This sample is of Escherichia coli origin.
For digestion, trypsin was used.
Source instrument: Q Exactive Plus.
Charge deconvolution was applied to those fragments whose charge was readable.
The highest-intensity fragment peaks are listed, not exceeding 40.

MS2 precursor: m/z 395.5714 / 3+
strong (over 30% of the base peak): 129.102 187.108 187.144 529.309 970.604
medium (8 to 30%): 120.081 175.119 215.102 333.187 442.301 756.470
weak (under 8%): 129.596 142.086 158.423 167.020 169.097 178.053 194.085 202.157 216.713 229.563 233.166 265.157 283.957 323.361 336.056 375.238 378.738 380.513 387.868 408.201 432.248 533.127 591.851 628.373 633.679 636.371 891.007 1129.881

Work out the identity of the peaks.
175.119 y1 +R
333.187 y3 +GT
432.248 y4 +V
529.309 y5 +P
265.157 y5^2
628.373 y6 +V
756.470 y7 +K
378.738 y7^2
970.604 y9 +TI
215.102 b2 +DV
187.108 a2
442.301 int. VTIK

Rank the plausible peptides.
{"DVTIKVPVGTR": "99%"}

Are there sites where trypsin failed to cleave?
1, on the C-terminal side of K5.